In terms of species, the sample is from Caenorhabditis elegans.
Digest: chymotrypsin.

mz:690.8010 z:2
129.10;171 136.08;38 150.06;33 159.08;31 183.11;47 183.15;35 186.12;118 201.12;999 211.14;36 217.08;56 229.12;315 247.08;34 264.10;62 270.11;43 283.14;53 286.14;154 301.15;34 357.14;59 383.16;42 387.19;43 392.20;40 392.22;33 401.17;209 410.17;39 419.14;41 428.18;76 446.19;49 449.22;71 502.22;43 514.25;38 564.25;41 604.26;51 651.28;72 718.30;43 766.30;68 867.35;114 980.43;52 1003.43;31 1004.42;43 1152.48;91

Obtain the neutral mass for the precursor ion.
1379.587 Da, i.e. (m/z − 1.00728) × 2.

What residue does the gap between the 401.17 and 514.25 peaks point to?
The residue matching the gap of 113.08 is leucine or isoleucine (L/I), residue mass 113.08.

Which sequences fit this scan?
DLGDLTDSDGKNM (99%)

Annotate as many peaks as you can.
150.06 (y1) | 186.12 (int GK) | 201.12 (a2) | 217.08 (int TD) | 229.12 (b2) | 247.08 (y2-17) | 264.10 (y2) | 286.14 (b3) | 301.15 (int DGK) | 383.16 (b4-18) | 387.19 (int GDLT) | 392.20 (y3) | 401.17 (b4) | 419.14 (int TDSD) | 449.22 (y4) | 514.25 (b5) | 564.25 (y5) | 651.28 (y6) | 766.30 (y7) | 867.35 (y8) | 980.43 (y9) | 1152.48 (y11)

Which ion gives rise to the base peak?
What appears at m/z 201.12 is a2, namely the first 2 residues (DL), charge 1+, minus CO.

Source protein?
Elongation factor Ts, mitochondrial (tsfm-1, Q20819), residues 147 to 159.

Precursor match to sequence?
The calculated m/z equals 690.8010; accordingly, the error equals 0.0 ppm.